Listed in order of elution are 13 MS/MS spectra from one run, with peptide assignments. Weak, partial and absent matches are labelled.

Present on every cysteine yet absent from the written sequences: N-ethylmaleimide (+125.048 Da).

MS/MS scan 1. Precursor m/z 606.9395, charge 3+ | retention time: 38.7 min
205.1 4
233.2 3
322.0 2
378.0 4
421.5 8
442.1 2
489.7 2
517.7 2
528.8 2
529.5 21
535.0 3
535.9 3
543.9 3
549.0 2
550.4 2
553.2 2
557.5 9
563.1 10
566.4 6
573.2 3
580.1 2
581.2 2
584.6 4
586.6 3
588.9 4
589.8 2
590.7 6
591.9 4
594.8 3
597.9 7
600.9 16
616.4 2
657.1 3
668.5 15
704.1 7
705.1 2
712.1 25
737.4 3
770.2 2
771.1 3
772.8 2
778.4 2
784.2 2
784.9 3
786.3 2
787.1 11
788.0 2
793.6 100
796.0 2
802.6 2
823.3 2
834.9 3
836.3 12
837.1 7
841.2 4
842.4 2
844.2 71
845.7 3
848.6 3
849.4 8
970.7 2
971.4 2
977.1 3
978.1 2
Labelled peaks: 573.2 [y4], 668.5 [y10²⁺], 712.1 [y11²⁺ +S], 793.6 [y12²⁺ +Y], 529.5 [y12³⁺], 844.2 [y13²⁺ +T], 563.1 [y13³⁺], 233.2 [b2 +MT], 737.4 [b11²⁺], 787.1 [b12²⁺ +V], 836.3 [b13²⁺ +V], 205.1 [a2], 600.9 [parent-H2O³⁺]
Candidate: MTYSHEVEHMCVVK at M+1 (very high)
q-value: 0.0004

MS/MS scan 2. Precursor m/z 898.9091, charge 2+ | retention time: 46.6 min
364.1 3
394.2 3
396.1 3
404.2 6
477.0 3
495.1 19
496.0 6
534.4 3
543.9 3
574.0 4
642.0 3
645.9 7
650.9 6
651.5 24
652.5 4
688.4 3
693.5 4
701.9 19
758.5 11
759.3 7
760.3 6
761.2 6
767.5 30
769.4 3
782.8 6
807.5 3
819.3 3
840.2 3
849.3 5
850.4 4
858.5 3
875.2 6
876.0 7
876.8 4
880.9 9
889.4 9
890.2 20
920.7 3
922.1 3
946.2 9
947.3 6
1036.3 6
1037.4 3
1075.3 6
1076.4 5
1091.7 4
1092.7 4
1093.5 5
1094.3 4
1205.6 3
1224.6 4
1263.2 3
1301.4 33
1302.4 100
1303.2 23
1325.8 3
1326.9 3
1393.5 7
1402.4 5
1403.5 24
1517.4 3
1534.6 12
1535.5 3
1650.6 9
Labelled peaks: 404.2 [y4], 875.2 [y8], 946.2 [y9 +A], 1075.3 [y10 +E], 1301.4 [y12 +PE], 651.5 [y12²⁺], 1402.4 [y13 +T], 701.9 [y13²⁺], 767.5 [y14²⁺ +M], 394.2 [b3 +VYM], 495.1 [b4 +T], 1036.3 [b9], 1263.2 [b11 +NL], 758.5 [y14-H2O²⁺], 477.0 [b4-H2O], 574.0 [b5-H2O], 889.4 [parent-H2O²⁺], 890.2 [parent-NH3²⁺], 496.0 [b4 13C], 947.3 [y9 13C], 1037.4 [b9 13C], 1076.4 [y10 13C]
Candidate: VYMTPEEADNLEEGAK at M+1 (moderate); or VYMTPEEADN(+0.98)LEEGAK (very low)

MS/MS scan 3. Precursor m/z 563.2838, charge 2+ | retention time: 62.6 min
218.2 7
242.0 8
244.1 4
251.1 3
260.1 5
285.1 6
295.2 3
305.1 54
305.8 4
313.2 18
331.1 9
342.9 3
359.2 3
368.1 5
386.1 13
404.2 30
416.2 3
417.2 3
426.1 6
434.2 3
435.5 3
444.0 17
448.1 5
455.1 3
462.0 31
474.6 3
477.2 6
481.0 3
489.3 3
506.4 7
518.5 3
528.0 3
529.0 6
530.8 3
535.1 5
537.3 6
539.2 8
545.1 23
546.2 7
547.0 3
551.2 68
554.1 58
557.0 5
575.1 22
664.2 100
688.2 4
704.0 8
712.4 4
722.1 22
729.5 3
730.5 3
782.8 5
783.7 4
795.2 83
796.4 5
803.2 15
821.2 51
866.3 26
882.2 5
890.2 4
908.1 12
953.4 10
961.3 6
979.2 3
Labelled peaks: 218.2 [y2 +AK], 305.1 [y3 +S], 404.2 [y4 +V], 551.2 [y5 +F], 664.2 [y6 +L], 795.2 [y7 +M], 866.3 [y8 +A], 953.4 [y9 +S], 260.1 [b3 +N(+0.98)GS], 331.1 [b4 +A], 462.0 [b5 +M], 575.1 [b6 +L], 722.1 [b7 +F], 821.2 [b8 +V], 908.1 [b9 +S], 979.2 [b10 +A], 386.1 [y4-H2O], 242.0 [b3-H2O], 313.2 [b4-H2O], 444.0 [b5-H2O], 803.2 [b8-H2O], 890.2 [b9-H2O], 961.3 [b10-H2O], 554.1 [parent-H2O²⁺], 796.4 [y7 13C]
Candidate: N(+0.98)GSAMLFVSAK (very high)
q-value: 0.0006

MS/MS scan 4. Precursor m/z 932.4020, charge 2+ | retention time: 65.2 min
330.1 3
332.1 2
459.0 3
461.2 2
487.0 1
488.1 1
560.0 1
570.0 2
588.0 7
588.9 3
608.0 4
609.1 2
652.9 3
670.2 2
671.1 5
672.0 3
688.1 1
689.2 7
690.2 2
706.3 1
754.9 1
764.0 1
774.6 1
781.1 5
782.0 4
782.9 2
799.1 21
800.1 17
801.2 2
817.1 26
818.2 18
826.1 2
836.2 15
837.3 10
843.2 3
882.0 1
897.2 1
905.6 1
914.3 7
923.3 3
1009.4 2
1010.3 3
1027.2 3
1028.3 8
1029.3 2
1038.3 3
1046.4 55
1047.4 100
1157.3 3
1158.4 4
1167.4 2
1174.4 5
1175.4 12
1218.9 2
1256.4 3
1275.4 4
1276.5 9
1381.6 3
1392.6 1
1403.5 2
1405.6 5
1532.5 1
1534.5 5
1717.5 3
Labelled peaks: 332.1 [y3 +NAK], 461.2 [y4 +E], 836.2 [y6 +CF], 1046.4 [y8 +PI], 1175.4 [y9 +Q(+0.98)], 1276.5 [y10 +T], 1405.6 [y11 +E], 1534.5 [y12 +E], 330.1 [b2 +TC], 459.0 [b3 +E], 588.0 [b4 +E], 689.2 [b5 +T], 1028.3 [b8 +Q(+0.98)PI], 1256.4 [b9 +C], 1403.5 [b10 +F], 1532.5 [b11 +E], 1717.5 [b13 +NA], 1157.3 [y9-H2O], 1158.4 [y9-NH3], 671.1 [b5-H2O], 897.2 [b7-H2O], 1010.3 [b8-H2O], 923.3 [parent-H2O²⁺], 588.9 [b4 13C], 672.0 [b5-H2O 13C], 690.2 [b5 13C], 837.3 [y6 13C]
Candidate: TCEETQ(+0.98)PICFENAK (moderate); or TCEETQPICFENAK at M+1 (very low)

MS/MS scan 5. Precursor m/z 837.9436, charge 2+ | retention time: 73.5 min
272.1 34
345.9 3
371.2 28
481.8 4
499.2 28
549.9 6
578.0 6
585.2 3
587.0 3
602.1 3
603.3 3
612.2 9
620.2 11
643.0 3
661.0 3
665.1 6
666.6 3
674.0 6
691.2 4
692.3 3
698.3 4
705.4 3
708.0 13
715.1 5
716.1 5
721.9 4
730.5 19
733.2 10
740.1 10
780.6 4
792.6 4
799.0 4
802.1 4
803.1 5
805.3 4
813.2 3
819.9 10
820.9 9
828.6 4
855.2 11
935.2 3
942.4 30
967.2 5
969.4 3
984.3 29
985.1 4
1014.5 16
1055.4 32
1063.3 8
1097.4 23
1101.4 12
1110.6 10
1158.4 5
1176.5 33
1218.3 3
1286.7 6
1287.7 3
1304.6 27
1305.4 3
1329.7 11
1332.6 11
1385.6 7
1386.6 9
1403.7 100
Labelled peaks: 272.1 [y2 +PR], 371.2 [y3 +V], 499.2 [y4 +Q], 612.2 [y5 +I], 740.1 [y6 +Q], 855.2 [y7 +D], 942.4 [y8 +S], 1055.4 [y9 +L], 1332.6 [y11 +NY], 666.6 [y11²⁺], 620.2 [b5], 733.2 [b6 +L], 1063.3 [b9 +SDQ], 1176.5 [b10 +I], 1304.6 [b11 +Q], 1403.7 [b12 +V], 602.1 [b5-H2O], 1158.4 [b10-H2O], 1286.7 [b11-H2O], 1385.6 [b12-H2O], 1386.6 [b12-NH3], 705.4 [a6], 1287.7 [b11-H2O 13C], 1305.4 [b11 13C]
Candidate: TIQNYLSDQIQVPR (very high)
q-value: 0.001
Peptide ends: one end was not made by the enzyme

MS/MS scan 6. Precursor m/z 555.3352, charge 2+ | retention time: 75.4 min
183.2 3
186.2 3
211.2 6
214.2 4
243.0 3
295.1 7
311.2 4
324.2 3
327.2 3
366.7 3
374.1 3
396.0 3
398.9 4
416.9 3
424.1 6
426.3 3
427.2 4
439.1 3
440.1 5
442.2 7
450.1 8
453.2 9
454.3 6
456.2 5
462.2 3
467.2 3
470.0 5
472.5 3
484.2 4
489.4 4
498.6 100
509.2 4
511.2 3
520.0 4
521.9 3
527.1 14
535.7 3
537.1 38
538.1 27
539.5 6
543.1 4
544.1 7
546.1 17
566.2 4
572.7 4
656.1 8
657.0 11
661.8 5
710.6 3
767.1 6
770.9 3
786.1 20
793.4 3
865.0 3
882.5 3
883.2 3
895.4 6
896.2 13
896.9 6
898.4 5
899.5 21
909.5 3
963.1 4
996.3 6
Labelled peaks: 898.4 [y8], 450.1 [y8²⁺], 498.6 [y9²⁺ +P], 211.2 [b2 +LP], 324.2 [b3 +L], 453.2 [b4 +E], 566.2 [b5 +L], 183.2 [a2]
Candidate: LPLELPEVAK at M+1 (high)
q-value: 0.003

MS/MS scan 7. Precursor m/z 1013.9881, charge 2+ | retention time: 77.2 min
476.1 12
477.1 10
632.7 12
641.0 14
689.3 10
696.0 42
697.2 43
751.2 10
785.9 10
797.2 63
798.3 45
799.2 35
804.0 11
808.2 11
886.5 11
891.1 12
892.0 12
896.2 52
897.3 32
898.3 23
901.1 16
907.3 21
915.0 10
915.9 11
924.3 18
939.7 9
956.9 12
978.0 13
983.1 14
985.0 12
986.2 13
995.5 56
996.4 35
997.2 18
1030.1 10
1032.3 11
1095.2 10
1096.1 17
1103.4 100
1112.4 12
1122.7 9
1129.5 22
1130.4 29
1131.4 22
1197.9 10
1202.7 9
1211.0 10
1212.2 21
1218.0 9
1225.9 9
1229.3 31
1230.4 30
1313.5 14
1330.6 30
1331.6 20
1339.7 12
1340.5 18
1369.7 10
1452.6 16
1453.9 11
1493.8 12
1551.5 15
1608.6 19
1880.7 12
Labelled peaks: 476.1 [y5], 696.0 [y7 +GY], 797.2 [y8 +T], 896.2 [y9 +V], 995.5 [y10 +V], 891.1 [y17²⁺], 1030.1 [b9], 1129.5 [b10 +V], 897.3 [y9 13C], 996.4 [y10 13C]
Candidate: EDTEVLDEVVVTGYGGSQK at M+2 (moderate)

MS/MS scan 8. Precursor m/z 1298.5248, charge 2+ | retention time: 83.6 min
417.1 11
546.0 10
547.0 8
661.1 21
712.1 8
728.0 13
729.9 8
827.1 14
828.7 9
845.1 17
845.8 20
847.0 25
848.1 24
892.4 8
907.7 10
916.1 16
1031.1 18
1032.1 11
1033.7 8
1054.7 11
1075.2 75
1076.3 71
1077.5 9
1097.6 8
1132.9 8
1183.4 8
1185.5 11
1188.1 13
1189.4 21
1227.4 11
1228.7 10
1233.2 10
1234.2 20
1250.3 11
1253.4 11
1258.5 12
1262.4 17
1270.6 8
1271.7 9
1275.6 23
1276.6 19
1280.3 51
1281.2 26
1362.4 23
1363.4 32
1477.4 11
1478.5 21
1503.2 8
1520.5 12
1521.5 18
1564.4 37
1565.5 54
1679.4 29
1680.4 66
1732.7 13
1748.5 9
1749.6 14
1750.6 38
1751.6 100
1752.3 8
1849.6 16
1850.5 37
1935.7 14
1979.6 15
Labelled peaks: 417.1 [y4], 546.0 [y5 +E], 661.1 [y6 +D], 847.0 [y7 +W], 1075.2 [y8 +C], 1188.1 [y9 +L], 1275.6 [y10 +S], 1362.4 [y11 +S], 1477.4 [y12 +D], 1564.4 [y13 +S], 1679.4 [y14 +D], 1750.6 [y15 +A], 1849.6 [y16 +V], 845.1 [b8], 916.1 [b9 +A], 1031.1 [b10 +D], 1233.2 [b12 +SD], 1520.5 [b15 +SSL], 1748.5 [b16 +C], 728.0 [b7-H2O], 827.1 [b8-H2O], 1032.1 [b10 13C], 1276.6 [y10 13C]
Candidate: GEDVTDEVADSDSSLCWDEAGNR at M+1 (very high)
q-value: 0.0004

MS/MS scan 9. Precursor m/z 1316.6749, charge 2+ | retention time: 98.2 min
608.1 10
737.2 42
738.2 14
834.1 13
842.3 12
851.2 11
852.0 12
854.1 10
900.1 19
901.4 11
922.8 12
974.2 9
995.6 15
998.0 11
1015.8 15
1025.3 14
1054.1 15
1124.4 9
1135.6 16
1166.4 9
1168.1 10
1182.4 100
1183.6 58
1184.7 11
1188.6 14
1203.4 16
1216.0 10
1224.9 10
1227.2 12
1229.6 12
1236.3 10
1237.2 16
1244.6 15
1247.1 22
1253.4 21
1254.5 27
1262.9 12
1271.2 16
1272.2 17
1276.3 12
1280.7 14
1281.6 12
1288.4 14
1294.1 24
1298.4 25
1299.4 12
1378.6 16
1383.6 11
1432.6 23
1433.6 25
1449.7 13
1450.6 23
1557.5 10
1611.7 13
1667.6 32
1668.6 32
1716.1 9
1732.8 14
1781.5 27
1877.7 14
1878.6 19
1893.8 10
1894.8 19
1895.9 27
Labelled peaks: 737.2 [y6], 900.1 [y7 +Y], 1254.5 [y11], 1383.6 [y12 +E], 1611.7 [y14 +NN], 1668.6 [y15 +G], 1781.5 [y16 +L], 1894.8 [y17 +I], 851.2 [b8], 1135.6 [b11 +LGN], 1378.6 [b13 +NE], 1449.7 [b14 +A], 1732.8 [b17 +PAN(+0.98)], 1895.9 [b18 +Y], 1166.4 [y10-NH3], 608.1 [b6-NH3], 1432.6 [b14-NH3], 1433.6 [b14-NH3 13C]
Candidate: VQNGIILILGNNEAPAN(+0.98)YPDNTYK (high)

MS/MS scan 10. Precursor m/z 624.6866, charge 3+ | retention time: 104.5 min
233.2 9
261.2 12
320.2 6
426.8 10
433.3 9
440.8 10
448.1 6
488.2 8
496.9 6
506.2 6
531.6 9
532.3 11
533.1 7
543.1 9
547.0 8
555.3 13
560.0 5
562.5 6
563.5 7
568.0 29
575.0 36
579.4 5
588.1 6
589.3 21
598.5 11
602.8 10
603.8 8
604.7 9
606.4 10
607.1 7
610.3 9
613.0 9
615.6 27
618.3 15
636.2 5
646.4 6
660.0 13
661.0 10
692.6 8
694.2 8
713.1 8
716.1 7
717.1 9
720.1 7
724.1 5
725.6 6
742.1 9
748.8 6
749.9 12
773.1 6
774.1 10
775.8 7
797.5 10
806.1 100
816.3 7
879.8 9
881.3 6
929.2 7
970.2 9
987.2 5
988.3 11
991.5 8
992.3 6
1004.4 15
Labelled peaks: 991.5 [y8], 749.9 [y13²⁺], 806.1 [y14²⁺ +L], 261.2 [b2 +FI], 610.3 [b5 +LVH], 440.8 [b8²⁺ +NGV], 692.6 [b12²⁺], 742.1 [b13²⁺ +V], 233.2 [a2], 992.3 [y8 13C]
Candidate: FILVHNGVIENFVELK at M+1 (very high)
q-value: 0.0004

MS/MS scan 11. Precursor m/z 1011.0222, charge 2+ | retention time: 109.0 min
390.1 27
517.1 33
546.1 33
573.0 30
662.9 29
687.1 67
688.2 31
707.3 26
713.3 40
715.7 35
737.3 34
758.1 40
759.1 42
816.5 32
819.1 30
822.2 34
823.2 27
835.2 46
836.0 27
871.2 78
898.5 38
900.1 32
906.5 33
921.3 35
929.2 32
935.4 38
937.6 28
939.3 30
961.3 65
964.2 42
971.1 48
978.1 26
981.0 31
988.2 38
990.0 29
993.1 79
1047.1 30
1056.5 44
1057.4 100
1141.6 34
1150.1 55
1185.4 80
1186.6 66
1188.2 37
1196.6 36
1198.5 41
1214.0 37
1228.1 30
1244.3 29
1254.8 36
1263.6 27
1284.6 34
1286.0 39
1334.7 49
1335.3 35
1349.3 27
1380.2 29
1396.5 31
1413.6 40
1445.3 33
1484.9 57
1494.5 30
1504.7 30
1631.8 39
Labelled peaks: 517.1 [y4], 687.1 [y6 +GI], 758.1 [y7 +A], 871.2 [y8 +L], 1057.4 [y10 +GQ(+0.98)], 1413.6 [y13 +QVE], 707.3 [y13²⁺], 1484.9 [y14 +A], 1631.8 [y15 +F], 816.5 [y15²⁺], 390.1 [b3 +YPE], 835.2 [b7], 964.2 [b8 +E], 1263.6 [b11 +GQ(+0.98)L], 1504.7 [b14 +AGI], 688.2 [y6 13C], 836.0 [b7 13C]
Candidate: YPEFAQVEGQ(+0.98)LAGIEQLK (low); or YPEFAQ(+0.98)VEGQLAGIEQLK (very low)

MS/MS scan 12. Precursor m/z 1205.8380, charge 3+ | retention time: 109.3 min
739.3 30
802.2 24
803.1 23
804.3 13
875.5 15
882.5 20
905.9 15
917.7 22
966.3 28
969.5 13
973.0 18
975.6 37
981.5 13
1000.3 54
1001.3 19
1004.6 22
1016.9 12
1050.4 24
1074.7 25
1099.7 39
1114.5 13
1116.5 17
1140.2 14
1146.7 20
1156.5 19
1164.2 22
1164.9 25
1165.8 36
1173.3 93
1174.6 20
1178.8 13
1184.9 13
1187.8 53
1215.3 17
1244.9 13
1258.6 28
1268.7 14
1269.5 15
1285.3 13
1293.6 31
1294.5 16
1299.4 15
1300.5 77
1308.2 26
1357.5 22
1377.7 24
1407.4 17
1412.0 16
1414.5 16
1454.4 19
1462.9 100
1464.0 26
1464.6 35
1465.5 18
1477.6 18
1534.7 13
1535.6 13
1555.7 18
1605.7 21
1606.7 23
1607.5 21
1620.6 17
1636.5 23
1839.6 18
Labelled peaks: 1000.3 [y8], 1099.7 [y9 +V], 1293.6 [y11 +GH], 739.3 [y13²⁺ +PS], 1050.4 [y18²⁺], 1164.9 [y19²⁺ +C], 1215.3 [y20²⁺ +T], 1300.5 [y22²⁺ +GL], 1357.5 [y23²⁺ +N], 1414.5 [y24²⁺ +N], 1462.9 [y25²⁺ +P], 975.6 [y25³⁺], 1004.6 [y26³⁺ +S], 1620.6 [y27²⁺ +C], 1258.6 [b20²⁺], 1308.2 [b21²⁺ +V], 1269.5 [b10-H2O], 917.7 [y16²⁺ or b14-H2O²⁺], 1477.6 [y13 or b23-H2O²⁺], 1001.3 [y8 13C], 1294.5 [y11 13C]
Candidate: CFCSPNNGLTCHEAGCPSGHVCEIQAGVR at M+1 (moderate); or CFCSPNN(+0.98)GLTCHEAGCPSGHVCEIQAGVR (very low)
From protein: Mucin-2 (Fcgbp, E9Q9C6)
Location: 2376-2404

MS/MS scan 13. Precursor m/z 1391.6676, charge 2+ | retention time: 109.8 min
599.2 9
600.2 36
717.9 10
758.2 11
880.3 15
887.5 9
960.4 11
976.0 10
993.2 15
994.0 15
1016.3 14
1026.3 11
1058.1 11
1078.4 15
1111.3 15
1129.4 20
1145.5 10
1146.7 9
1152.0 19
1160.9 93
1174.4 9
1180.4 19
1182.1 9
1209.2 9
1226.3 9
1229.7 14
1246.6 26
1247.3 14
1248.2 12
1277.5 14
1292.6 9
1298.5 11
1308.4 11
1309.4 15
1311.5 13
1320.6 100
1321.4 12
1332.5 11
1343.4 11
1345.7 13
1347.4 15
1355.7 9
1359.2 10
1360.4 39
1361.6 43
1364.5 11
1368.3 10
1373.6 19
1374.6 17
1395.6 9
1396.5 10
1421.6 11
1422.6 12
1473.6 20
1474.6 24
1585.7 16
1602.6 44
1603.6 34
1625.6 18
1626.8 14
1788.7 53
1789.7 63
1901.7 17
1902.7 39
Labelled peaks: 600.2 [y5], 758.2 [y7 +GT], 1016.3 [y9 +EE], 1246.6 [y11 +TE], 1360.4 [y12 +N], 1473.6 [y13 +I], 1602.6 [y14 +E], 1788.7 [y15 +W], 1901.7 [y16 +I], 1160.9 [y20²⁺], 1355.7 [y23²⁺ +YNI], 880.3 [b8], 993.2 [b9 +I], 1308.4 [b11 +WE], 1421.6 [b12 +I], 1343.4 [y12-NH3], 1603.6 [y14 13C], 1789.7 [y15 13C]
Candidate: AYNIPSAYIWEINTEEEGTPDQIK at M+1 (high)
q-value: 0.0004

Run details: The protease used was trypsin. Setup: Orbitrap Fusion Lumos, CID. Fragments were measured at unit resolution, so match them within 0.5 m/z.